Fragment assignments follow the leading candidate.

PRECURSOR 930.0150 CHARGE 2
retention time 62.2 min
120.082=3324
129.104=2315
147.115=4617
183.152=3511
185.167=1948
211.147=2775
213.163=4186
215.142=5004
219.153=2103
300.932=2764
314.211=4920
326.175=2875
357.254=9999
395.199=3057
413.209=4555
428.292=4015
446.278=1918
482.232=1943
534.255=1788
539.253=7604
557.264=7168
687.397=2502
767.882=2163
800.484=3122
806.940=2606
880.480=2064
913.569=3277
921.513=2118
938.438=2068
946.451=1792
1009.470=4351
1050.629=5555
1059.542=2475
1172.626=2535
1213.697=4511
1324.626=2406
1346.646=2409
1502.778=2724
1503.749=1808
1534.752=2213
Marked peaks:
357.25  y3
1050.63  y9
147.12  y1
1213.70  y10
428.29  y4
183.15  internal-PL-CO
120.08  immonium F
913.57  y8
800.48  y7
211.15  internal-PL
1502.78  b13
806.94  y14²⁺
1172.63  b10
687.40  y6
1059.54  b9
129.10  y1-H2O
219.15  a2
880.48  y15²⁺
946.45  b8
Plausible peptides:
- VFGDNLYHLLMQAPLK (prob. 0.99)
Chemical formula: C87H135N21O22S | Share of listed intensity explained: 49% | Bond coverage: 10 of 15 | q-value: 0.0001 | Observed mass: 1858.015 Da
Another precursor seems to contribute: LVLPIDSLAADAFSNDAK, charge 2, m/z 930.50; its peaks: b2 213.16, y9 938.44, y10 1009.47, y13 1324.63, y15 1534.75

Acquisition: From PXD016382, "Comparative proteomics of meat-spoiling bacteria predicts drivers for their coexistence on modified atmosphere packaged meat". Sample conditions: material: bacterial cells; medium: meat simulation medium; time: exponential growth phase. The peptides result from digestion with trypsin. Acquired on Q Exactive HF-X with HCD.